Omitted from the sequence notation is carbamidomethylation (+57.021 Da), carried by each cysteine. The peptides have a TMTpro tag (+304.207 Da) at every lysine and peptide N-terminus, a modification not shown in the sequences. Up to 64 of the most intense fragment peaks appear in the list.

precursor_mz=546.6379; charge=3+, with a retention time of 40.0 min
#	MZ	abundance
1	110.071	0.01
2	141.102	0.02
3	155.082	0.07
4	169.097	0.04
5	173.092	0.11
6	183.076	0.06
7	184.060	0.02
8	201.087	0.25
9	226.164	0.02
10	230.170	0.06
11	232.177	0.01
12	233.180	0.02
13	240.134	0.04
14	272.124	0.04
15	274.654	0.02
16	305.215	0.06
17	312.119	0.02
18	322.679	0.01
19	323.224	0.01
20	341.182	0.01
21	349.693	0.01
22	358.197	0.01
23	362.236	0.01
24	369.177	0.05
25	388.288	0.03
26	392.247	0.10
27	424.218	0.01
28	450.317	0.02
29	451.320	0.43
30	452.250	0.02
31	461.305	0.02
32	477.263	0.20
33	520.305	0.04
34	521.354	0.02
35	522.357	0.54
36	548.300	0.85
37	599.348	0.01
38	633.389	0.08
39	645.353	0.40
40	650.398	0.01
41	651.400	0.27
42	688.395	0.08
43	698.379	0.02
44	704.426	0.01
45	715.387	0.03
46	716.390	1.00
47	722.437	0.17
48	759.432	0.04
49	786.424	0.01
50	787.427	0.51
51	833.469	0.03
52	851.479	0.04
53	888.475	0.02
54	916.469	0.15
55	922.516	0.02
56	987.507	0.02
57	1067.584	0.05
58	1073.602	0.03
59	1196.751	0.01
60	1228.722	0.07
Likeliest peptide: GDAPAAEAEAK 99%
Modifications: only the fixed ones
Elemental formula: C58[13C]14H118N14[15N]4O24
Calculated mass: 1636.8917 Da
Precursor mass error: +0.1 ppm
Intensity explained: 88%
Protein: Neuromodulin (Gap43, P07936)
Protein's organism: Rattus norvegicus
Observed mass: 1636.892 Da
Peak assignments:
  451.320 y(1)
  226.164 y(1)^2+
  522.357 y(2)
  651.400 y(3)
  722.437 y(4)
  851.479 y(5)
  922.516 y(6)
  362.236 b(1)
  477.263 b(2)
  548.300 b(3)
  645.353 b(4)
  716.390 b(5)
  787.427 b(6)
  916.469 b(7)
  987.507 b(8)
  633.389 y(3)-18
  704.426 y(4)-18
  833.469 y(5)-18
  698.379 b(5)-18
  520.305 a(3)
  688.395 a(5)
  759.432 a(6)
  888.475 a(7)
  141.102 int AP-28
  169.097 int AP
  173.092 int AE-28
  183.076 int AE-18
  201.087 int AE
  240.134 int APA
  272.124 int AAE
  369.177 int PAAE
  305.215 tag ion

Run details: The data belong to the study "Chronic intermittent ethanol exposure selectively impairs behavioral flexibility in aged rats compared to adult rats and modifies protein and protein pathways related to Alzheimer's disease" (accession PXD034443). This sample is of Rattus norvegicus origin. Experimental condition: material: hippocampus; time: young adult (8 weeks old at start); tmt mix: ethanol gavage and water gavage rats; fraction: 12. enzyme=trypsin. Instrument = Q Exactive HF.